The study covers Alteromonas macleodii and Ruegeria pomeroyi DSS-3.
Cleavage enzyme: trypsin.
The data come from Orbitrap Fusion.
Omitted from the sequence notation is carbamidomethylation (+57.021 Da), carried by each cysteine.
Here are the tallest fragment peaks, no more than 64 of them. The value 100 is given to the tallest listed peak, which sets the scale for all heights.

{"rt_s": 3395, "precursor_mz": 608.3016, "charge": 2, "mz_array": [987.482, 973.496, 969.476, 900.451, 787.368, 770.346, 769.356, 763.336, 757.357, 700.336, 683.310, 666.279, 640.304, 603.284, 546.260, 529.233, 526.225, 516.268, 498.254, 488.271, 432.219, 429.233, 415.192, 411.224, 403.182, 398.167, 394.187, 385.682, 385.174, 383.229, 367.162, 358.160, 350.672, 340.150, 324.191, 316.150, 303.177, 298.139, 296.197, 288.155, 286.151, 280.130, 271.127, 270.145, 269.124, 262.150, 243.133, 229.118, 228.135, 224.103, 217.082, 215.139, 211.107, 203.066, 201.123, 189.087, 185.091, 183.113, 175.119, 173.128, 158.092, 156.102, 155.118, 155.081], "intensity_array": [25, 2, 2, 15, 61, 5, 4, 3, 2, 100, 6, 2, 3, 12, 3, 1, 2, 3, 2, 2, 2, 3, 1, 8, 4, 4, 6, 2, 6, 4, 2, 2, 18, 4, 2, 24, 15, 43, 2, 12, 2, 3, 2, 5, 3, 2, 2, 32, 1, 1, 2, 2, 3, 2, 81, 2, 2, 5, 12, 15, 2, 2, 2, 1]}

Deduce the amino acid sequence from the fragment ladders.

Taking the precursor at m/z 608.3016 with its charge of 2+, we get a neutral mass of 1214.589 Da.

For the y series, read from the C-terminus and start from water plus a proton (19.018):
y1 175.119: +156.101 = R
y2 303.177: +128.058 = Q
y3 432.219: +129.042 = E
y4 546.260: +114.041 = N
y5 603.284: +57.024 = G
y6 700.336: +97.052 = P
y7 787.368: +87.032 = S
y8 900.451: +113.083 = L/I
y9 987.482: +87.031 = S
From the final y ion to the full peptide (MH+): 228.11 = a mass that would fit D + L/I, or E + V

b ions: N-terminus first, starting mass one proton (1.007):
b2 229.118: +228.111 = a mass that would fit D + L/I, or E + V, or M + P
b3 316.150: +87.032 = S
b4 429.233: +113.083 = L/I
b5 516.268: +87.035 = S

Reading, N- to C-terminus: [228.111]SLSPGNEQR (unresolved stretches are given as masses). I and L are not distinguished.

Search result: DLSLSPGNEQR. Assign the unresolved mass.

228.111: DL, 228.111 by calculation
Its calculated mass is 1214.589 Da, and the precursor gives 1214.589.

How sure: 99%
Assigned peaks:
y1: 175.119
y2: 303.177
y3: 432.219
y4: 546.260
y5: 603.284
y6: 700.336
y6^2: 350.672
y7: 787.368
y7^2: 394.187
y8: 900.451
y9: 987.482
b2: 229.118
b3: 316.150
b4: 429.233
b5: 516.268
y1-NH3: 158.092
y2-NH3: 286.151
y3-NH3: 415.192
y4-NH3: 529.233
y6-NH3: 683.310
y7-H2O: 769.356
y7-NH3: 770.346
y9-H2O: 969.476
b2-H2O: 211.107
b3-H2O: 298.139
b4-H2O: 411.224
b5-H2O: 498.254
a2: 201.123
a3: 288.155
a5: 488.271
int PG: 155.081
int SP: 185.091
int PGN: 269.124
int PGNE: 398.167
int PGNEQ: 526.225